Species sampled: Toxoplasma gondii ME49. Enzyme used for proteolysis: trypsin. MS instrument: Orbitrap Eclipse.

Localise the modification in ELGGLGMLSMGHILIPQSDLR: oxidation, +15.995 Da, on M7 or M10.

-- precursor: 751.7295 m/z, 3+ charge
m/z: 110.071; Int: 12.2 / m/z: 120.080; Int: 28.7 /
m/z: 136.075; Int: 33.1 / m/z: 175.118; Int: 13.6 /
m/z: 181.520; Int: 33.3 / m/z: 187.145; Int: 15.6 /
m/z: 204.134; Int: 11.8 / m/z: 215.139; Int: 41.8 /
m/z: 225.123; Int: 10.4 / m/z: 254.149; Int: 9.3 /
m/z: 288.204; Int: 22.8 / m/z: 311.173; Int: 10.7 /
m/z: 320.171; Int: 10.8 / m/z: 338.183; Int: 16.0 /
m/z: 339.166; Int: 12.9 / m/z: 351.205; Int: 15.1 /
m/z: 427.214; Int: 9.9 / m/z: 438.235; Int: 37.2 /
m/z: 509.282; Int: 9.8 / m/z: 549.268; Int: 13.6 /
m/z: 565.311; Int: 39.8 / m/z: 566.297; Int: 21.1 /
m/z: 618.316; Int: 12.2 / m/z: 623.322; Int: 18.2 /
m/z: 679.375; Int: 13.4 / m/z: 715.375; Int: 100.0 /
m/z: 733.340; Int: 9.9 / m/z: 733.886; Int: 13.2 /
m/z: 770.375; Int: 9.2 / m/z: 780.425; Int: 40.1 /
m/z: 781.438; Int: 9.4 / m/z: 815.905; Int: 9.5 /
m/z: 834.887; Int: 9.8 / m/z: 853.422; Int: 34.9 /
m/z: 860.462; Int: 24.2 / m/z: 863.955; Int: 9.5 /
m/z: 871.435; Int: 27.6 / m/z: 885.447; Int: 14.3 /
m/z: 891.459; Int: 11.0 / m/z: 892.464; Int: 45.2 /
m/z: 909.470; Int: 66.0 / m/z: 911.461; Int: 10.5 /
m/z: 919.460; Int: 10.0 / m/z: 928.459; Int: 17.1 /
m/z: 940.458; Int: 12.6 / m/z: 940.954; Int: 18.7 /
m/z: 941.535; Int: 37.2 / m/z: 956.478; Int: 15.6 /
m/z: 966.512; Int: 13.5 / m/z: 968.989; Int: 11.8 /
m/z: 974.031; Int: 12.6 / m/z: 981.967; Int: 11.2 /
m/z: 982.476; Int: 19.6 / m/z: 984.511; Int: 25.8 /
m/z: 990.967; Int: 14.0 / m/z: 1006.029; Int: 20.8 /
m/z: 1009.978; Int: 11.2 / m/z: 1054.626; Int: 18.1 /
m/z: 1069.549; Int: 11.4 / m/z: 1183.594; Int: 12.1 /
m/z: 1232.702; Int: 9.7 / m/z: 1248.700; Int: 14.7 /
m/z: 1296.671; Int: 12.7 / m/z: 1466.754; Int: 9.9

Modification site M7, peptide ELGGLGM[+15.9949]LSMGHILIPQSDLR. It is M7, and not M10, that fits y13++ at 733.886 and y13 at 1466.754.

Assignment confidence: 95%
Interpreted peaks:
175.118 y1
288.204 y2
618.316 y5
715.375 y6
941.535 y8
1054.626 y9
1248.700 y11
1466.754 y13
733.886 y13++
863.955 y15++
892.464 y16++
1006.029 y19++
781.438 y14-H2O++
860.462 y16-CH4SO++
968.989 y18-NH3++
974.031 y19-CH4SO++
225.123 b2-H2O
339.166 b4-H2O
509.282 b6-H2O
215.139 a2
110.071 imm H